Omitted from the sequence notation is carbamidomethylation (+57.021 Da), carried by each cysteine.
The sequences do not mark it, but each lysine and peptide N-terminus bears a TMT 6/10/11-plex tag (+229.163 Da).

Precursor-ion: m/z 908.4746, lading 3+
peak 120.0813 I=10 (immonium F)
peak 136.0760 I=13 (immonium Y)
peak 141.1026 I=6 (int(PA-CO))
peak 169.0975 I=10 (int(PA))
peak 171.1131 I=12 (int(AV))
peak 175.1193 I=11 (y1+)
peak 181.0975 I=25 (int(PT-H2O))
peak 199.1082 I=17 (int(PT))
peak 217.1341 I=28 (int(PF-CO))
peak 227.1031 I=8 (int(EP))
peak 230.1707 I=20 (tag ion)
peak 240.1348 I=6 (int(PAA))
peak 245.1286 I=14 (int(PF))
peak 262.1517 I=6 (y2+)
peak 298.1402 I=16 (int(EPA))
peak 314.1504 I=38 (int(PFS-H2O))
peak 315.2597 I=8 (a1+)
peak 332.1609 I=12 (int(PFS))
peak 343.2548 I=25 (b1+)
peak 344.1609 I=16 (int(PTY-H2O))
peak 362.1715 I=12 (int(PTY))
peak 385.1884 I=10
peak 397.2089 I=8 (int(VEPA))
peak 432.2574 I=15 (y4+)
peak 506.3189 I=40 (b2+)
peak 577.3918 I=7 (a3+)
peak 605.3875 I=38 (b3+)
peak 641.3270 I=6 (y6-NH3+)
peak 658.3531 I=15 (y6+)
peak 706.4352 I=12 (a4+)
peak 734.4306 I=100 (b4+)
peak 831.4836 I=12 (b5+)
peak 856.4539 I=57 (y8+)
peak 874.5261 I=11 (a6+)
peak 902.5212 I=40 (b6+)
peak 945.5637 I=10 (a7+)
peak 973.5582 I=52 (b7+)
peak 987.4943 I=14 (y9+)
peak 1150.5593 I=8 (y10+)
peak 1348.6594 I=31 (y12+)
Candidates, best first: {"LYVEPAAPFSAPTYMPTPEAVSR": 0.99}
Modifications: only the fixed ones; Calculated monoisotopic mass: 2722.3879 Da; Error: +5.2 ppm; Explained intensity: 99%; Bonds covered: 15 of 22; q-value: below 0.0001; Residues whose order the peaks leave open: P8-A11, P12-T13, P16-T17, P18-E19, A20-V21

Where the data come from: The sample derives from Mus musculus. The sample: material: skeletal muscle. The peptides come from proteins digested with trypsin. Instrument = Q Exactive HF.